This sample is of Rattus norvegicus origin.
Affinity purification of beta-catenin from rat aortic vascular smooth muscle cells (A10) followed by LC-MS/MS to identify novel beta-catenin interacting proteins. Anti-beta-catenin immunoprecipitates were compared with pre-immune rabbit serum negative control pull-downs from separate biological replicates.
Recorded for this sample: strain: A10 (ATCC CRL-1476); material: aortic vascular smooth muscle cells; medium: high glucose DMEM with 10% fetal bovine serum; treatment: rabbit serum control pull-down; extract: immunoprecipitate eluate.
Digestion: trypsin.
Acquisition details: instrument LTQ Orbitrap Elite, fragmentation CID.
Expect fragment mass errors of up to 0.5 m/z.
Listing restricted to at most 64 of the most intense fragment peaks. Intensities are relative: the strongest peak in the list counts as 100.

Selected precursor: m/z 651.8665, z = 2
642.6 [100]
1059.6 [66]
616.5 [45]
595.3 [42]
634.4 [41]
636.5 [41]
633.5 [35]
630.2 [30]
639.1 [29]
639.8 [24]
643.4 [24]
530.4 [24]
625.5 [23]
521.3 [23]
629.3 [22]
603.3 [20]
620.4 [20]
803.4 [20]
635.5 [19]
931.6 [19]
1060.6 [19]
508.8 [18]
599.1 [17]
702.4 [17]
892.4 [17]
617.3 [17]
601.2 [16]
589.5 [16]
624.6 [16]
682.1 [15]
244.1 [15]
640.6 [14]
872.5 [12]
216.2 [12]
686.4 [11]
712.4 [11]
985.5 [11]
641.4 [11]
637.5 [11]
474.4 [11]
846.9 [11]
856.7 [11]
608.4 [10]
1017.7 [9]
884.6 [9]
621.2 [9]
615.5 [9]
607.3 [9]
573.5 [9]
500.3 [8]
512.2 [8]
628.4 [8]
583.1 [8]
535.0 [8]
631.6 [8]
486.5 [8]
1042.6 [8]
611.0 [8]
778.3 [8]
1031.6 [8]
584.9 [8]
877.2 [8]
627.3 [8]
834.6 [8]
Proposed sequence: unidentified
Observed mass: 1301.718 Da